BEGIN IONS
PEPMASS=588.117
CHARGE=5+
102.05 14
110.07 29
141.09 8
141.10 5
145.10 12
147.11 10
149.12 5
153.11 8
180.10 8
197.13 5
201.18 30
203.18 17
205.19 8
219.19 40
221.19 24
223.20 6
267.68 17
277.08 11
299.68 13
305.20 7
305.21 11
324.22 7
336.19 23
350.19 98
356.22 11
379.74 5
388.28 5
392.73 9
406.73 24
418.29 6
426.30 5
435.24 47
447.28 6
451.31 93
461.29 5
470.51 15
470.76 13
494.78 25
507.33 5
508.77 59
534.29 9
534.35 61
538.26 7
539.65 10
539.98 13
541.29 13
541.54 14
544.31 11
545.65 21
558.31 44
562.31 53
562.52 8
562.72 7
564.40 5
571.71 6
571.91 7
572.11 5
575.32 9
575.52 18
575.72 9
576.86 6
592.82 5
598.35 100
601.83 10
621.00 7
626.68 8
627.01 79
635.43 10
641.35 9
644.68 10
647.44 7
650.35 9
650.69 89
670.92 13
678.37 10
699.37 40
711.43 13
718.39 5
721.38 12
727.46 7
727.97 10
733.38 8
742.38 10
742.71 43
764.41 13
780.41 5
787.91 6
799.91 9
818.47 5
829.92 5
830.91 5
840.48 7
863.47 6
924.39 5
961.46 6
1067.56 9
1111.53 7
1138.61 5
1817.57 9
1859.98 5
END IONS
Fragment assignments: 102.05 (E immonium), 110.07 (H immonium), 267.68 (y2-CH4SO++), 277.08 (int(M[+15.9949]E)), 299.68 (y2++), 305.21 (cleaved tag), 324.22 (y3-CH4SO++), 350.19 (b4++), 356.22 (y3++), 406.73 (b5++), 435.24 (b6++), 447.28 (b2), 451.31 (y1), 508.77 (b7++), 534.35 (y2-CH4SO), 545.65 (b10+++), 558.31 (b8++), 562.31 (b3), 575.32 (prec-CH4SO^5), 575.52 (prec-CH4SO^5 M+1), 575.72 (prec-CH4SO^5 M+2), 592.82 (b9-H2O++), 598.35 (y2), 601.83 (b9++), 627.01 (b12+++), 647.44 (y3-CH4SO), 650.69 (b13+++), 699.37 (b4), 711.43 (y3), 742.71 (b15+++), 764.41 (int(SK[+304.2054]ED)), 780.41 (b16+++), 840.48 (y4)
Top hit: [+304.2054]-AADHLGFVSK[+304.2054]EDAM[+15.9949]ELM[+15.9949]K[+304.2054] (0.99)
Formula: C107[13C]21H210N31[15N]3O39S2
Observed mass: 2935.549 Da

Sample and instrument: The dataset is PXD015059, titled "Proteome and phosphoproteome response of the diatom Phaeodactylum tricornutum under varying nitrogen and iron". Sampled organism(s): Phaeodactylum tricornutum. Recorded for this sample: material: cells; fraction: fraction 3. Instrument | LTQ Orbitrap Velos.